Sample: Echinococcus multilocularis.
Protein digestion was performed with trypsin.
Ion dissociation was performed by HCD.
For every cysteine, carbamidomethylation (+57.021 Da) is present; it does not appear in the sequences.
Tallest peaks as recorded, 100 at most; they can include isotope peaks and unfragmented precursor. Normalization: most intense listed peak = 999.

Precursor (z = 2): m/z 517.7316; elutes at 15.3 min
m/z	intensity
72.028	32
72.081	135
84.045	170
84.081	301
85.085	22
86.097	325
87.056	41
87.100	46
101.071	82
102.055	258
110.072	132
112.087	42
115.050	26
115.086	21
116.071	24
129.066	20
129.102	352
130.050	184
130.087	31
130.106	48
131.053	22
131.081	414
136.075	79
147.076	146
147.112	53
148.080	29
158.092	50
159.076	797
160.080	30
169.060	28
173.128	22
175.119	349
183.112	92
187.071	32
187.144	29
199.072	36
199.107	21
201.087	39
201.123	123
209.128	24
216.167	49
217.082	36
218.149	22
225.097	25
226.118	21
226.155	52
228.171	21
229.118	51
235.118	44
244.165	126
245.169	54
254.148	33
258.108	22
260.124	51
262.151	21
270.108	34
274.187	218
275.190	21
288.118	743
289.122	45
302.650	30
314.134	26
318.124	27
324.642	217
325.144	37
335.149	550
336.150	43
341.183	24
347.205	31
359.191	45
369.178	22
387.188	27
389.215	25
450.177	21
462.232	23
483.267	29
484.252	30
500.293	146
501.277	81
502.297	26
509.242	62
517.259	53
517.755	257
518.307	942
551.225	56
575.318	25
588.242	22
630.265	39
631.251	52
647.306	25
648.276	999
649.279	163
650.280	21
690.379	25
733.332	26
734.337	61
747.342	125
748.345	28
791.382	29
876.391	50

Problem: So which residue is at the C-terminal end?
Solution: That is arginine (R).

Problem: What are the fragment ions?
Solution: 72.081 is V immonium; 84.045 is E-H2O immonium; 102.055 is E immonium; 112.087 is R-NH3 immonium; 131.081 is a2; 158.092 is y1-NH3; 159.076 is b2; 160.080 is b2 13C; 175.119 is y1; 199.072 is internal-TD-H2O; 199.107 is internal-PT; 201.087 is internal-AE; 201.123 is internal-EV-CO; 217.082 is internal-TD; 229.118 is internal-EV; 260.124 is a3; 270.108 is b3-H2O; 288.118 is b3; 289.122 is b3 13C; 314.134 is internal-PTD; 318.124 is y2-NH3; 324.642 is y5²⁺; 325.144 is y5²⁺ 13C; 335.149 is y2; 336.150 is y2 13C; 359.191 is a4; 369.178 is b4-H2O; 387.188 is b4; 450.177 is y3; 551.225 is y4; 630.265 is y5-H2O; 631.251 is y5-NH3; 648.276 is y5; 649.279 is y5 13C; 650.280 is y5 13C2; 747.342 is y6; 748.345 is y6 13C; 876.391 is y7

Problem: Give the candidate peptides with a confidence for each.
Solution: SAEVPTDCR (firm, 99%)